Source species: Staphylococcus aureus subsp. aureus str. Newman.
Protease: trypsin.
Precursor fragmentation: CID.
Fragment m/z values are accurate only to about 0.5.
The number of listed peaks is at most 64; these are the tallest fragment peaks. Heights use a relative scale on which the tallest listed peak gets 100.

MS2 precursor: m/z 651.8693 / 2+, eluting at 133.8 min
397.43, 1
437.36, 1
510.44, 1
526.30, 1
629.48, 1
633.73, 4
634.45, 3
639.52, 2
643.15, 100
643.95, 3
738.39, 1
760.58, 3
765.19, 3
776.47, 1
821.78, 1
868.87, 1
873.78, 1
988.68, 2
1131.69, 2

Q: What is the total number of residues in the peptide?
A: Length: 10 residues.

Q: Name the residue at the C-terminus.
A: The residue is lysine (K).

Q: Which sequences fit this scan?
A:
  QWDLLHLLEK[Label:13C(6)15N(2)], probability 0.99

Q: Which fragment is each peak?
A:
prec-H2O²⁺	643.15
y6	760.58
y8	988.68
b9-NH3	1131.69
b4-NH3	526.30
y4	510.44
y3	397.43
b6-NH3	776.47
y5-H2O	629.48

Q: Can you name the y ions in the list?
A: y3, y4, y6 and y8.

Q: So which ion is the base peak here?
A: m/z 643.15: prec-H2O²⁺, the whole peptide after loss of water.

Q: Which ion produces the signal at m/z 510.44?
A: m/z 510.44 is labelled y4, which refers to the last 4 residues (LLEK), charge 1+.

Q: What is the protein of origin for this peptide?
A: Peptidase T (pepT, A6QF52), residues 32 to 41.